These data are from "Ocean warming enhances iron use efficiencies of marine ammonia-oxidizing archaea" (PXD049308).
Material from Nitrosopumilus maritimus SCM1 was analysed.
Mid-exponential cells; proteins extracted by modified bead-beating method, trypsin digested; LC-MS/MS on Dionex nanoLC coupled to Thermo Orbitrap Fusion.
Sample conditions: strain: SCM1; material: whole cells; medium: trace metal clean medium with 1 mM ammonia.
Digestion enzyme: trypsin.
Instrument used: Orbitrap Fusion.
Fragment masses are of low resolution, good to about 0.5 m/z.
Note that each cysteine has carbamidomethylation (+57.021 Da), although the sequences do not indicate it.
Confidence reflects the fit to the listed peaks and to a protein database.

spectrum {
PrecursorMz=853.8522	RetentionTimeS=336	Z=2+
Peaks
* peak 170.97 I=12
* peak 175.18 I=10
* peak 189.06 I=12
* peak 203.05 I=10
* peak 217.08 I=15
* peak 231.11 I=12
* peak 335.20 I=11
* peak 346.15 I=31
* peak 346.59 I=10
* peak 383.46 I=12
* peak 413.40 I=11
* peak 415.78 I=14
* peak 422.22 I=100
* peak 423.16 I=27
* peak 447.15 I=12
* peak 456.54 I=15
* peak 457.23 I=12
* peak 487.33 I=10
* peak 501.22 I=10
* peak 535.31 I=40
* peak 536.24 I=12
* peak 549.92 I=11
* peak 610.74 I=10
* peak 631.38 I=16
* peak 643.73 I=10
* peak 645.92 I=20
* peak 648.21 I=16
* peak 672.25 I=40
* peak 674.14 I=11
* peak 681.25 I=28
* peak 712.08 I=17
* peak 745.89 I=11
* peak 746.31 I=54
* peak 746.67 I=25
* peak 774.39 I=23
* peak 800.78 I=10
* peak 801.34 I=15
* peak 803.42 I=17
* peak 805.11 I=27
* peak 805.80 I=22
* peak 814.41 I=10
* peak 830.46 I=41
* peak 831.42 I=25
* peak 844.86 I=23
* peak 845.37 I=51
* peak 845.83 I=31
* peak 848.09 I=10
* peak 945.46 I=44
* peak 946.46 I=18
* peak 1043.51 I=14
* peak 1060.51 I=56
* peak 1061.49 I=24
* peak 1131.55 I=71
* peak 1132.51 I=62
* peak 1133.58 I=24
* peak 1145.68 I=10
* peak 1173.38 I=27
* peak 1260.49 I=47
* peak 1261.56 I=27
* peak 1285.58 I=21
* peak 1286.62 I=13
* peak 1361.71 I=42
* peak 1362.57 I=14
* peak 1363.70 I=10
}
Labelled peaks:
175.18 → y1
335.20 → y2
422.22 → y3
535.31 → y4
672.25 → y5
830.46 → y7
415.78 → y7 2+
945.46 → y8
1060.51 → y9
1131.55 → y10
1260.49 → y11
1361.71 → y12
681.25 → y12 2+
745.89 → y13 2+
803.42 → y14 2+
217.08 → b2
346.15 → b3
447.15 → b4
1285.58 → b12
1043.51 → y9-NH3
189.06 → a2
844.86 → parent-H2O 2+
845.83 → parent-NH3 2+
423.16 → y3 isotope
536.24 → y4 isotope
831.42 → y7 isotope
946.46 → y8 isotope
1061.49 → y9 isotope
1132.51 → y10 isotope
1261.56 → y11 isotope
1286.62 → b12 isotope
1362.57 → y12 isotope
Best candidate: TDETEADDGTHISCR
Confidence: firm, 99%
Close rivals: none close
Modified residues: only the fixed ones | Monoisotopic mass: 1705.6850 Da | Error: +2.9 ppm | Share of listed intensity explained: 64% | Backbone bonds with an ion: 13 of 14 | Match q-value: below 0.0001 | Source protein: Zinc/iron-chelating domain-containing protein (Nmar_0357, A9A469) | Position in protein: 130-144 | Organism: Nitrosopumilus maritimus